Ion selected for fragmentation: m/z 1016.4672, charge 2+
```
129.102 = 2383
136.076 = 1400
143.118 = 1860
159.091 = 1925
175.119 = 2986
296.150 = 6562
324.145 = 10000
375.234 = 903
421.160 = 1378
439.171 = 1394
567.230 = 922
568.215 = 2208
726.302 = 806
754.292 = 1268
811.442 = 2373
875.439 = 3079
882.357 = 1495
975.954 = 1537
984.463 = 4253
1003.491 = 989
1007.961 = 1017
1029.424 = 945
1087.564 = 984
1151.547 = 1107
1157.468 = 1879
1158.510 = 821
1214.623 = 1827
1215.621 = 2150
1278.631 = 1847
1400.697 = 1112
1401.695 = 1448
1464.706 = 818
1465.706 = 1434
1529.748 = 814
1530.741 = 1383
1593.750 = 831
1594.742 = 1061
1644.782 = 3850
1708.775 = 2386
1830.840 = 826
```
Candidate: HWN(+0.98)EWGAFQPQM(+15.99)QSLR
Probability correct: 80%
Other possibilities: HWN(+0.98)EWGAFQP(+15.99)QMQSLR (prob. 15%)
Protein match: Beta-crystallin B1 (CRYBB1, P53674); Organism: Homo sapiens; Measured neutral mass: 2030.920 Da
Labelled peaks under the best match: imm(W) (159.09), y1 (175.12), a2 (296.15), b2 (324.15), y3 (375.23), b3-H2O (421.16), b3 (439.17), b4 (568.22), a5 (726.30), b5 (754.29), y7-CH4SO (811.44), y7 (875.44), b7 (882.36), precursor-CH4SO++ (984.46), y8 (1003.49), precursor-NH3++ (1007.96), b8 (1029.42), b9 (1157.47), y11-CH4SO (1214.62), y11-CH4SO isotope (1215.62), y11 (1278.63), y12-CH4SO (1400.70), y12-CH4SO isotope (1401.70), y12 (1464.71), y12 isotope (1465.71), y13-CH4SO (1529.75), y13-CH4SO isotope (1530.74), y13 (1593.75), y13 isotope (1594.74), y14-CH4SO (1644.78), y14 (1708.78)

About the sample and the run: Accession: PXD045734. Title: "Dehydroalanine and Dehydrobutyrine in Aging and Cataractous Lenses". Organism of origin: Homo sapiens. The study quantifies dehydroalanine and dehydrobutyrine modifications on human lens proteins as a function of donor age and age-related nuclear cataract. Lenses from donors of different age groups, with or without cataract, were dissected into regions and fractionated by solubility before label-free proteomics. Sample conditions: material: lens fiber cells; extract: urea-insoluble fraction; lens region: inner nucleus. Protein cleavage by trypsin. Instrument used: Q Exactive. Fragmentation used: HCD.